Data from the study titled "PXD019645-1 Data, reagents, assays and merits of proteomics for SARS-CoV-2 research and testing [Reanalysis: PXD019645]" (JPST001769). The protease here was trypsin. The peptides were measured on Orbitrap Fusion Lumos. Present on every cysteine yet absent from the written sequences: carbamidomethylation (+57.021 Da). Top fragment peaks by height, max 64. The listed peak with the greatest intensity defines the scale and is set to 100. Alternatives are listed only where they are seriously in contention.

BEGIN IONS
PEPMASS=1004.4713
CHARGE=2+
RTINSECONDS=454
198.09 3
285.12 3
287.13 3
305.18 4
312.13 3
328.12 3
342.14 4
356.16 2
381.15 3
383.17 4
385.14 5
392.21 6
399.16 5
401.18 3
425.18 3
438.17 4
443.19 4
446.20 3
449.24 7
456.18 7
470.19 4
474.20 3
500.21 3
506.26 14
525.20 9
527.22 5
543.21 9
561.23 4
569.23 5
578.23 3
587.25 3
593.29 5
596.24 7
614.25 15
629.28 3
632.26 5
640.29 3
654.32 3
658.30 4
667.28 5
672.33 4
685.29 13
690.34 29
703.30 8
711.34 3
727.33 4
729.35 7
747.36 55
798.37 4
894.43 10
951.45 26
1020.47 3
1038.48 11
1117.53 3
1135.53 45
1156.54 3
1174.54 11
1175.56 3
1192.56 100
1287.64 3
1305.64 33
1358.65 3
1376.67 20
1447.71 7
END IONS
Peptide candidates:
- ASGSGGGSAALGPSGFGPSGGSGTK: 99%
Elemental formula: C82H130N26O33
Precursor error: -0.7 ppm
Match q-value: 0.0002
Order not fixed by the main ion series: A1-G7, G23-K25
Marked peaks:
- y14, 1192.56
- y9, 747.36
- y13, 1135.53
- y15, 1305.64
- y8, 690.34
- y11, 951.45
- y16, 1376.67
- b9-H2O, 614.25
- y6, 506.26
- b10-H2O, 685.29
- y12, 1038.48
- y14-H2O, 1174.54
- y10, 894.43
- b8-H2O, 543.21
- b10, 703.30
- y17, 1447.71
- b7-H2O, 456.18
- y9-H2O, 729.35
- y5, 449.24
- y4, 392.21
- b9, 632.26
- b6-H2O, 399.16
- y7, 593.29
- y3, 305.18
- y8-H2O, 672.33
- b8, 561.23
- internal-PSGGSG, 443.19
- b5-H2O, 342.14
- b11-H2O, 798.37
- y13-H2O, 1117.53
- b4-H2O, 285.12
- b3-H2O, 198.09
- b7, 474.20
- y15-H2O, 1287.64
- a7, 446.20
- internal-GSAA, 287.13
- y12-H2O, 1020.47
- y16-H2O, 1358.65